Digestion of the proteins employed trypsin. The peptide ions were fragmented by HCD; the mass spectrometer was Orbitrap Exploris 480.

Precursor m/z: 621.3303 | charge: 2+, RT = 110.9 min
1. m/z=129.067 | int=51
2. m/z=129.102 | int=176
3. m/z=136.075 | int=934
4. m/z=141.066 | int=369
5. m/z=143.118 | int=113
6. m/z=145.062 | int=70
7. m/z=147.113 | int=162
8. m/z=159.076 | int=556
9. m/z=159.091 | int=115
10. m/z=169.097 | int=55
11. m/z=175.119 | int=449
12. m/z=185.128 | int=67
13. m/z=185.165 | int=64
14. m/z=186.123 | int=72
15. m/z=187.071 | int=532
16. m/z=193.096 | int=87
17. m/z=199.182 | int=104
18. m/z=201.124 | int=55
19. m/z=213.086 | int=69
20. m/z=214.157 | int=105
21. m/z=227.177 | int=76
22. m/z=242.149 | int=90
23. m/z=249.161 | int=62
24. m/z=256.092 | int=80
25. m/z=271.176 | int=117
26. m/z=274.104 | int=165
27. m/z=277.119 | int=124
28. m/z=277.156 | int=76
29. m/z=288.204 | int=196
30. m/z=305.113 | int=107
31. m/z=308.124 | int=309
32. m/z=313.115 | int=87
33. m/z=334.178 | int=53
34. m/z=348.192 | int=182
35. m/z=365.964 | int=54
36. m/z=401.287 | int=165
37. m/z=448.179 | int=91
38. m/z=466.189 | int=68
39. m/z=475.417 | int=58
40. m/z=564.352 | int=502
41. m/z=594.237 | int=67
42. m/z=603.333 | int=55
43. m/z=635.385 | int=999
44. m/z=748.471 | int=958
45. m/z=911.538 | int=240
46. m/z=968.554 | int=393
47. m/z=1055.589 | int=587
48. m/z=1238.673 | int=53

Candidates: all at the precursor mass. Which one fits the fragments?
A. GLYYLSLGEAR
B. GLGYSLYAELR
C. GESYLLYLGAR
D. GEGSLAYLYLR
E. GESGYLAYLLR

Answer: E

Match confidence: 0.99
Marked peaks: 136.075 = Imm-Y, 145.062 = internal-SG, 159.076 = a2, 175.119 = y1, 185.128 = internal-LA, 187.071 = b2, 199.182 = internal-LL-28, 227.177 = internal-LL, 249.161 = internal-YL-28, 256.092 = b3-18, 271.176 = y2-17, 274.104 = b3, 277.156 = internal-YL, 288.204 = y2, 308.124 = internal-SGY, 313.115 = b4-18, 334.178 = internal-GYL, 348.192 = internal-YLA, 401.287 = y3, 564.352 = y4, 635.385 = y5, 748.471 = y6, 911.538 = y7, 968.554 = y8, 1055.589 = y9